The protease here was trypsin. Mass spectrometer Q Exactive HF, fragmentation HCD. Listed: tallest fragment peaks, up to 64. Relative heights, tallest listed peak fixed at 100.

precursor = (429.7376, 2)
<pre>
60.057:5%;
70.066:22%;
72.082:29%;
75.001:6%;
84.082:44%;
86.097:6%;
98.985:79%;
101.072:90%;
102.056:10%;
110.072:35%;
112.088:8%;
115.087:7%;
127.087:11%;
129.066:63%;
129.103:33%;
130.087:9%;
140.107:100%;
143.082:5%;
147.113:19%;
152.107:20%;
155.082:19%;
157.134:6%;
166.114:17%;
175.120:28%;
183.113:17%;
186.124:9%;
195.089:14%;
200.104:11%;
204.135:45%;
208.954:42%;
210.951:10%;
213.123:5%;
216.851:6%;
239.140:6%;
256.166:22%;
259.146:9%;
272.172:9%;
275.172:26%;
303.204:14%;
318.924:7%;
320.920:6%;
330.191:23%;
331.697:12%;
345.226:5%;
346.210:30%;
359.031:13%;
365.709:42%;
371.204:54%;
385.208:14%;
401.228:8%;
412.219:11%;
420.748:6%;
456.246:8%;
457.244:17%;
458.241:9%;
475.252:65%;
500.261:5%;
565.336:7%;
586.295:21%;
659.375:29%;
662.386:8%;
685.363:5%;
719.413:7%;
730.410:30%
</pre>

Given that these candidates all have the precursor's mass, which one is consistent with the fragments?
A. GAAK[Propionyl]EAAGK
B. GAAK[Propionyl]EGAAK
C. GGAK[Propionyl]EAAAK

It is A, GAAK[Propionyl]EAAGK.

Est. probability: 0.90
Marked peaks:
- a2, 101.072
- y5, 475.252
- b2, 129.066
- y2, 204.135
- immonium K-NH3, 84.082
- y7²⁺, 365.709
- y1-H2O, 129.103
- y7, 730.410
- y4, 346.210
- y6, 659.375
- y3, 275.172
- y6²⁺, 330.191
- y1, 147.113
- y5-H2O, 457.244
- int AK[Propionyl]E, 385.208
- b3, 200.104
- immonium E, 102.056
- y2-H2O, 186.124
- y1-NH3, 130.087
- int AAK[Propionyl]E, 456.246
- y8²⁺, 401.228